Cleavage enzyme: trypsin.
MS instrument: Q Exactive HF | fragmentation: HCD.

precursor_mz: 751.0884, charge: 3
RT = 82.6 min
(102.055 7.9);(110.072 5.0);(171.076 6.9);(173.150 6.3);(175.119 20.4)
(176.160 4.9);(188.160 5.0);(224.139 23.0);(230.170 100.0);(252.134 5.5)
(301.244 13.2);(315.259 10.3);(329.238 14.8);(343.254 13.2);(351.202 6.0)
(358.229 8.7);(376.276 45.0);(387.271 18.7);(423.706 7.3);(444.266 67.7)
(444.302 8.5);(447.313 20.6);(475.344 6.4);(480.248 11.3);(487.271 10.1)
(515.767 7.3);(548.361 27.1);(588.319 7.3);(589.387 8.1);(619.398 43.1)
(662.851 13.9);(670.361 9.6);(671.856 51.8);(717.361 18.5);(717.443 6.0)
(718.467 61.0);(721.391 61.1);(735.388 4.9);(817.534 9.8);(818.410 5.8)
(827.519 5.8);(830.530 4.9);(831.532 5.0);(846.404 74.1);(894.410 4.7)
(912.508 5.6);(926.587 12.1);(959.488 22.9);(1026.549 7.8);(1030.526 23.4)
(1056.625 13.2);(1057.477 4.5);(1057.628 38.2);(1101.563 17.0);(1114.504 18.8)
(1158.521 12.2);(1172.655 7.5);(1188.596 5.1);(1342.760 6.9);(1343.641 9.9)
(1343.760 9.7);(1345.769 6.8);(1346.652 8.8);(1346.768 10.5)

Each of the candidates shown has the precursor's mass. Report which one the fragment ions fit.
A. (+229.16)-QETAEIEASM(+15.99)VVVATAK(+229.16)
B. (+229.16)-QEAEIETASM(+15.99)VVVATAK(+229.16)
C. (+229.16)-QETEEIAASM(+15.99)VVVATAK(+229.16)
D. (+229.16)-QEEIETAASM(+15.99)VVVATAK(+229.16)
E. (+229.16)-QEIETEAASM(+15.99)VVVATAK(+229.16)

The peptide is (+229.16)-QETEEIAASM(+15.99)VVVATAK(+229.16) (C). Count of matched b and y ions: 12 for A, 11 for B, 15 for C, 12 for D and 12 for E.

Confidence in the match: 0.90
Fragment assignments: 102.055 is imm(E) | 230.170 is whole tag | 358.229 is b1 | 376.276 is y1 | 447.313 is y2 | 487.271 is b2 | 548.361 is y3 | 588.319 is b3 | 619.398 is y4 | 717.361 is b4 | 718.467 is y5 | 817.534 is y6 | 818.410 is a5 | 846.404 is b5 | 959.488 is b6 | 1030.526 is b7 | 1101.563 is b8 | 1188.596 is b9